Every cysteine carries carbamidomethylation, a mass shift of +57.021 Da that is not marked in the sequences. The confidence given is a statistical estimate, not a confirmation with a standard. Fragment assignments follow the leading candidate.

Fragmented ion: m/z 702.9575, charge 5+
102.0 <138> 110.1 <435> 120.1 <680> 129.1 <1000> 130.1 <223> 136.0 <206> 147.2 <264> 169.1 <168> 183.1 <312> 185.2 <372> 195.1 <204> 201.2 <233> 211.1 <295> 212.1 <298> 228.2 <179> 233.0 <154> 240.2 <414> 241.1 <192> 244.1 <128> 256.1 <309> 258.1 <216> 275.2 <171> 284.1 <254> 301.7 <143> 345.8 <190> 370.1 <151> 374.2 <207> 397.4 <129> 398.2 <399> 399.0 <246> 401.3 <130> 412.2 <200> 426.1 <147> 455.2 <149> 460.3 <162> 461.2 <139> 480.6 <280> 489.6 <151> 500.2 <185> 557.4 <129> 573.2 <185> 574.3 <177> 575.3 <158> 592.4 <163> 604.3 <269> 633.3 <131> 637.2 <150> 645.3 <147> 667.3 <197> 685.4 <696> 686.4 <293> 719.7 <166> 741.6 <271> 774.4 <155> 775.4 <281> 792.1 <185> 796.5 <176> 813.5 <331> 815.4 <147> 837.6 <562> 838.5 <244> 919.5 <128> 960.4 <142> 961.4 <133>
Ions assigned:
- H immonium, 110.1
- F immonium, 120.1
- y1-H2O, 129.1
- Y immonium, 136.0
- y1, 147.2
- b2-H2O, 240.2
- b2, 258.1
- y2, 275.2
- y3, 412.2
- b4-H2O, 500.2
- b5-H2O, 637.2
- y6, 685.4
- y6 isotope, 686.4
- y7-NH3, 796.5
- y7, 813.5
- y15²⁺, 837.6
- b15²⁺, 919.5
- y8, 960.4
Match: EQPYHPPDIKPLYCVPASMTLLFQESGHKK
Assignment confidence: 90%
Close rivals: none
PTMs: only the fixed ones
Elemental formula: C160H244N40O45S2
Calculated mass: 3509.7476 Da
Precursor mass error: +1.0 ppm
Explained intensity: 40%
Backbone bonds with an ion: 8 of 29
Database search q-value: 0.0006
Precursor neutral mass: 3509.751 Da
Stretches of unproven order: E1-Q2, P3-V15, P16-L22, E25-G27

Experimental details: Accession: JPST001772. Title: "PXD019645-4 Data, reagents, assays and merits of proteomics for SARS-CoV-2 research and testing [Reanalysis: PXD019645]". Protease used: trypsin. Source instrument: Orbitrap Fusion Lumos. Expect fragment mass errors of up to 0.5 m/z.